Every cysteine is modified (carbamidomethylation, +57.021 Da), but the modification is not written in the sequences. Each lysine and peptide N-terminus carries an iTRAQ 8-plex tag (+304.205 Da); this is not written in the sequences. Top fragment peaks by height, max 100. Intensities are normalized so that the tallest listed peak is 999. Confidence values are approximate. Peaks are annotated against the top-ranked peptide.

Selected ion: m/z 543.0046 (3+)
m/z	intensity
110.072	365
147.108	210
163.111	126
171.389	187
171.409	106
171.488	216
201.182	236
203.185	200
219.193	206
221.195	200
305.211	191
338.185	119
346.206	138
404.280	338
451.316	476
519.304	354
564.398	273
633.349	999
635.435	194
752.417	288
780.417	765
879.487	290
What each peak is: 305.211: intact tag, 404.280: b1, 451.316: y1, 519.304: b2, 564.398: y2, 633.349: b3, 635.435: y3, 752.417: a4, 780.417: b4, 879.487: b5
Proposed sequence: VDNFVLALK (prob. 99%)
PTMs: only the fixed ones
Molecular formula: C62[13C]14H127N17[15N]2O19
Monoisotopic mass: 1625.9966 Da
Precursor error: -2.8 ppm
Matched intensity: 64%
Bond coverage: 8 of 8
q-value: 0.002
Precursor neutral mass: 1625.992 Da
Order not shown by the fragments: none

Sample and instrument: Sample from Capra hircus. Recorded for this sample: strain: Anhui white goat; material: ovary; itraq mix: prepubertal and pubertal ovaries. The digest was prepared with trypsin. Mass spectrometer: Q Exactive HF.